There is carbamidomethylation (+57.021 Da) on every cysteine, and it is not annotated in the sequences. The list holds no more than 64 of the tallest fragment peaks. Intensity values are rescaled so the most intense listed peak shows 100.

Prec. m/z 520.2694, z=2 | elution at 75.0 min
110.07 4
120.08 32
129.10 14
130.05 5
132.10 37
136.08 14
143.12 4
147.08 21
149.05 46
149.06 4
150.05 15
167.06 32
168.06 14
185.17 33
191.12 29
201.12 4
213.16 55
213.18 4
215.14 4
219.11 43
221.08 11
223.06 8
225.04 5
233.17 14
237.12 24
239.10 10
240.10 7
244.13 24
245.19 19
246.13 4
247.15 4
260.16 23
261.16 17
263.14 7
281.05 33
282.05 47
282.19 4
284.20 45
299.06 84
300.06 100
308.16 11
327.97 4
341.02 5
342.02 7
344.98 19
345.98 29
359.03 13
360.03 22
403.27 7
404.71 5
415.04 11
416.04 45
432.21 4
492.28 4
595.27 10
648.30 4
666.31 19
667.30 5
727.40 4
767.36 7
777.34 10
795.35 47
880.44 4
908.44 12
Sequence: KDTSYAELL - confident
Modified residues: none | Molecular formula: C46H74N10O17 | Theoretical neutral mass: 1038.5233 Da | Bond coverage: 6 of 8 | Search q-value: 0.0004 | Specificity: one end was not made by the enzyme
Identified fragments: 132.10: y1, 245.19: y2, 244.13: b2, 432.21: b4, 595.27: b5, 666.31: b6, 795.35: b7, 908.44: b8, 648.30: b6-H2O, 777.34: b7-H2O, 767.36: a7, 880.44: a8, 136.08: imm Y

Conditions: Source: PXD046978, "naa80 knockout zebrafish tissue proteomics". Origin (species): Danio rerio. The sample: material: gut; genotype: wild type. Digestion: trypsin. Acquired on Orbitrap Exploris 480 with HCD.